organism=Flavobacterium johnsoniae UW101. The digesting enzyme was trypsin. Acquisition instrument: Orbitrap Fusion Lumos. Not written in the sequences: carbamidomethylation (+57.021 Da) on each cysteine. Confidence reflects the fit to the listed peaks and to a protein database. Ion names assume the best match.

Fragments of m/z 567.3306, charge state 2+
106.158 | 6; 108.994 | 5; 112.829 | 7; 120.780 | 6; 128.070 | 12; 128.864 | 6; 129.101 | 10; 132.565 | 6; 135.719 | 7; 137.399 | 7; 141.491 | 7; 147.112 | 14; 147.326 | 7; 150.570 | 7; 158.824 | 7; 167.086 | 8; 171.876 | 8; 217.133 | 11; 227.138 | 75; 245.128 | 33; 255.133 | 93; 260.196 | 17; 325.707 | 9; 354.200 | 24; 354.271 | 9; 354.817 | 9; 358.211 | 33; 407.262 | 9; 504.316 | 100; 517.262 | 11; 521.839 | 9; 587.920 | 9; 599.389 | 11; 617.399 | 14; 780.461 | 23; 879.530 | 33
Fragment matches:
- 147.112: y1
- 260.196: y2
- 407.262: y3
- 504.316: y4
- 617.399: y5
- 780.461: y6
- 879.530: y7
- 255.133: b2
- 354.200: b3
- 517.262: b4
- 129.101: y1-H2O
- 227.138: a2
- 217.133: int. PF-CO
- 245.128: int. PF
- 358.211: int. LPF
Interpretation: [Delta:H(2)C(2)]-VEVYLPFLK
Match probability: 0.90
Alternatives: none
Modifications: an acetaldehyde adduct on the N-terminus; Error: -5.8 ppm; Explained intensity: 76%; Protein's organism: Flavobacterium johnsoniae; Stretches of unproven order: V1-E2